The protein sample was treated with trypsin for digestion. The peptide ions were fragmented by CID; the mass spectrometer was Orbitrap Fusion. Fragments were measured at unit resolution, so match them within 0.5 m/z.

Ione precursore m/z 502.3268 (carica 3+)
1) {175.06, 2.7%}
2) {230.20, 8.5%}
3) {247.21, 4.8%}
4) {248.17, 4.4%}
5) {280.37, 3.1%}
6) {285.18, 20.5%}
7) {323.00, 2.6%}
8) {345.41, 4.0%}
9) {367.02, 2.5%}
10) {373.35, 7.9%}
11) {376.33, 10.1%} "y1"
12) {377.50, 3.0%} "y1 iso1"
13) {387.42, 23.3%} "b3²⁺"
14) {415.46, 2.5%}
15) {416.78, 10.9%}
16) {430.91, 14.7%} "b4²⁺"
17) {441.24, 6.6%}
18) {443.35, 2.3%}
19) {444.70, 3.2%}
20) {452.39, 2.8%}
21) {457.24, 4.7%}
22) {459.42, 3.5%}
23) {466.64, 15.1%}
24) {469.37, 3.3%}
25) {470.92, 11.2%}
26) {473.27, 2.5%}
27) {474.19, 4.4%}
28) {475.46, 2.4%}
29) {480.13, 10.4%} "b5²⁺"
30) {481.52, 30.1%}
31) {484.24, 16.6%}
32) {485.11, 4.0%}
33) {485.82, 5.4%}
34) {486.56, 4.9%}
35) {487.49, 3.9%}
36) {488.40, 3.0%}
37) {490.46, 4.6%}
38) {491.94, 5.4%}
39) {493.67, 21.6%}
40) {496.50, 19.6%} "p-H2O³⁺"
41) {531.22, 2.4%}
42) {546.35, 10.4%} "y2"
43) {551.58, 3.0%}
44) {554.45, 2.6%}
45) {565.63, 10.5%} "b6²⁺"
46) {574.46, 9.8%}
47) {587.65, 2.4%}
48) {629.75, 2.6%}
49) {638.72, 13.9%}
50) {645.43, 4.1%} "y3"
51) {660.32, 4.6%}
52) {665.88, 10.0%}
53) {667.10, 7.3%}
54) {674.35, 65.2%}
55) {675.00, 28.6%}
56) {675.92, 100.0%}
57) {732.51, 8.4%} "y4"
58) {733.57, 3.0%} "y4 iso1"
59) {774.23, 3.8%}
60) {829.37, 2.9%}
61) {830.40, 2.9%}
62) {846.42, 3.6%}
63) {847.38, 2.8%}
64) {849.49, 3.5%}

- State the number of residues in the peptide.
  The peptide has 7 residues.

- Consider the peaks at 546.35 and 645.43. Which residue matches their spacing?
  The two peaks differ by 99.08; this matches valine (V), residue mass 99.07.

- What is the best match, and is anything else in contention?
  (tmt)-K(tmt)GESVK(ac)K(tmt) (firm)

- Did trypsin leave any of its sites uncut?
  Total missed: 1 (after K1).

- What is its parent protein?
  Poly(rC)-binding protein 2 (PCBP2, Q15366), residues 32 to 38.

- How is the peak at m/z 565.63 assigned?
  m/z 565.63 corresponds to b6²⁺, i.e. the first 6 residues (KGESVK), charge 2+.